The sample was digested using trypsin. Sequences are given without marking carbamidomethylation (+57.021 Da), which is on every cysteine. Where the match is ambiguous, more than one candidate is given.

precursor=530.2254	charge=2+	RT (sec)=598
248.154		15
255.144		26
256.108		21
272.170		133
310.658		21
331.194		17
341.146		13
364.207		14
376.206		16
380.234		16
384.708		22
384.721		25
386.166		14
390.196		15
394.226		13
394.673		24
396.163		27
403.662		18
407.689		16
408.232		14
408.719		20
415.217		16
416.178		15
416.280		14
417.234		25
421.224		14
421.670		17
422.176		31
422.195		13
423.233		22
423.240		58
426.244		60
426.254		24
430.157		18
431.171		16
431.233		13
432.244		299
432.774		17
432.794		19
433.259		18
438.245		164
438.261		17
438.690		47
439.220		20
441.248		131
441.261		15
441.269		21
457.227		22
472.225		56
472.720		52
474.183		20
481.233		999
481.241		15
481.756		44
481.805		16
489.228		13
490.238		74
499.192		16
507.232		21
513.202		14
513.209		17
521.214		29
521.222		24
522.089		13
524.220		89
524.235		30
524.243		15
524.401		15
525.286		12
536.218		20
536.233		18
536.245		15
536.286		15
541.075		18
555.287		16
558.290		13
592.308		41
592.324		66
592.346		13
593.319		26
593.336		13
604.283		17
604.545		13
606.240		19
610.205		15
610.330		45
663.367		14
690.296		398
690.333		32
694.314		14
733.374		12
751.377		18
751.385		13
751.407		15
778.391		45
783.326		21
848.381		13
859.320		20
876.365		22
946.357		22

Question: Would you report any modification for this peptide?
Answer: Yes: phosphorylation on S4 and phosphorylation on S6.

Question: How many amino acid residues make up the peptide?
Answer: A total of 8 residues.

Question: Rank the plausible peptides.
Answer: LSRS[+79.9663]PS[+79.9663]PR, probability 90%; alternatively LS[+79.9663]RSPS[+79.9663]PR, probability 5%

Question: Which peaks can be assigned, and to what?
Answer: 255.144 = y2-NH3 | 272.170 = y2 | 426.244 = b4-H3PO4 | 430.157 = y6^2 | 438.245 = y4-H3PO4 | 481.233 = prec-H3PO4^2 | 521.214 = prec-H2O^2 | 524.220 = b4 | 536.218 = y4 | 690.296 = b6-H3PO4 | 848.381 = y7-H3PO4 | 859.320 = y6 | 946.357 = y7

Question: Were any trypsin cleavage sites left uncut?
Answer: 1 missed, following R3.

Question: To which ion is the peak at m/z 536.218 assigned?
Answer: Peak at m/z 536.218, assigned y4: the last 4 residues (PSPR), charge 1+.

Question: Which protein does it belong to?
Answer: Serine/arginine-rich splicing factor 11 (SRSF11, Q05519), residues 365 to 372.

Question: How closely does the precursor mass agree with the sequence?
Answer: Calc. m/z 530.2228, error +4.8 ppm.